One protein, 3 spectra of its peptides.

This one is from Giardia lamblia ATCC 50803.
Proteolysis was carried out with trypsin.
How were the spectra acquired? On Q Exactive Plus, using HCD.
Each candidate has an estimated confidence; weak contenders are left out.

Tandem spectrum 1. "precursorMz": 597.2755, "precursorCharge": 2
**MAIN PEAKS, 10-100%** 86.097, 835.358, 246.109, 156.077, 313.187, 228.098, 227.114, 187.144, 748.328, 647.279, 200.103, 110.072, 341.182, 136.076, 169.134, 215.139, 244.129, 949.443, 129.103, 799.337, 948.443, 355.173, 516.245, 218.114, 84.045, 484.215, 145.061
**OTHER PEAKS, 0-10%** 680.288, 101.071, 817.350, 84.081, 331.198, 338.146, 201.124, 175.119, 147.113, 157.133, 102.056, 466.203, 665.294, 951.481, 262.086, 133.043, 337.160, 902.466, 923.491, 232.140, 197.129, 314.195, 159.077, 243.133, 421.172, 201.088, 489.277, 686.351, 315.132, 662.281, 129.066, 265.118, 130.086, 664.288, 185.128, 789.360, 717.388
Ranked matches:
1. SGTISTYEQAH	high
Fragment matches:
- y1, 156.077
- y2, 227.114
- y3, 355.173
- y4, 484.215
- y5, 647.279
- y6, 748.328
- y7, 835.358
- y8, 948.443
- b2, 145.061
- b3, 246.109
- y3-H2O, 337.160
- y3-NH3, 338.146
- y4-H2O, 466.203
- y7-H2O, 817.350
- y9-H2O^2, 516.245
- b3-H2O, 228.098
- b4-H2O, 341.182
- a3, 218.114
- int. GT, 159.077
- int. TI-CO, 187.144
- int. TI-H2O, 197.129
- int. QA, 200.103
- int. IS, 201.124
- int. TI, 215.139
- int. TY, 265.118
- int. YEQ, 421.172
- imm(E-H2O), 84.045
- imm(L/I), 86.097
- imm(Q), 101.071
- imm(E), 102.056
- imm(H), 110.072
- imm(Y), 136.076
- y8 13C, 949.443

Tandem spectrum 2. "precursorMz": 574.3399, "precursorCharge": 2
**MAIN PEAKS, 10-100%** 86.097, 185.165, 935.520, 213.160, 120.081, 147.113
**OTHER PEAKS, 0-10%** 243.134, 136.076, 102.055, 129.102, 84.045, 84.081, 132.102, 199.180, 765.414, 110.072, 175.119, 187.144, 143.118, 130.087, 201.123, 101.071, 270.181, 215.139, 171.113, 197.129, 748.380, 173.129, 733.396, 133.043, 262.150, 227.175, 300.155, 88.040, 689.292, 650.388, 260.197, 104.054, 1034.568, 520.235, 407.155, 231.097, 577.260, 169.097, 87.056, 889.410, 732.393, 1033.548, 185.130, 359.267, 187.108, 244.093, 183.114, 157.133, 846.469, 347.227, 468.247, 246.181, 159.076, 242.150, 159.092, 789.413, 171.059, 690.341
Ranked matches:
1. LVGIDQYLVK	high
Fragment matches:
- y1, 147.113
- y2, 246.181
- y3, 359.267
- y5, 650.388
- y6, 765.414
- y8, 935.520
- b2, 213.160
- b3, 270.181
- b7, 789.413
- y1-H2O, 129.102
- y1-NH3, 130.087
- y6-NH3, 748.380
- a2, 185.165
- int. GI-CO, 143.118
- int. GI, 171.113
- int. DQ, 244.093
- int. DQY, 407.155
- imm(Q-NH3), 84.045
- imm(K-NH3), 84.081
- imm(L/I), 86.097
- imm(D), 88.040
- imm(Q), 101.071
- imm(Y), 136.076

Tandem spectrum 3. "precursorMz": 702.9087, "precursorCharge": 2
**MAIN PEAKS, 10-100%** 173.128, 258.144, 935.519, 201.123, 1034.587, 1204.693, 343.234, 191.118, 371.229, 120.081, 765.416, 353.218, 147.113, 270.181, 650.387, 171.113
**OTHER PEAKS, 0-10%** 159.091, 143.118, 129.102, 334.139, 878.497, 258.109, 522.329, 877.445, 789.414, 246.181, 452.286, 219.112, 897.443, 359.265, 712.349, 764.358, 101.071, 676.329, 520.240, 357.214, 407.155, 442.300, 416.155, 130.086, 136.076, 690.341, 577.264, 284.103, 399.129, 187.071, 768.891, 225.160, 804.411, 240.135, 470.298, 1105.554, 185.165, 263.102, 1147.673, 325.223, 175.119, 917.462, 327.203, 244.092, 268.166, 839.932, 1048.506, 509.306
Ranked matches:
1. TVGLVGIDQYLVK	high
Fragment matches:
- y1, 147.113
- y2, 246.181
- y3, 359.265
- y4, 522.329
- y5, 650.387
- y6, 765.416
- y7, 878.497
- y8, 935.519
- y9, 1034.587
- y10, 1147.673
- y11, 1204.693
- b2, 201.123
- b3, 258.144
- b4, 371.229
- b5, 470.298
- y1-H2O, 129.102
- y1-NH3, 130.086
- b3-H2O, 240.135
- b4-H2O, 353.218
- b5-H2O, 452.286
- b6-H2O, 509.306
- a2, 173.128
- a4, 343.234
- a5, 442.300
- int. GL-CO, 143.118
- int. GL, 171.113
- int. DQ, 244.092
- int. VGL, 270.181
- int. GLVG, 327.203
- int. DQY, 407.155
- int. IDQY, 520.240
- imm(Q), 101.071
- imm(Y), 136.076

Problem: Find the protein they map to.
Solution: Elongation factor 2 (GL50803_0017570, A8BU59, Giardia intestinalis).

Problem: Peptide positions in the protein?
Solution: TVGLVGIDQYLVK (503-515), LVGIDQYLVK (506-515), SGTISTYEQAH (516-526).

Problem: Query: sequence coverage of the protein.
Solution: 3% coverage, from 24 of 898 residues.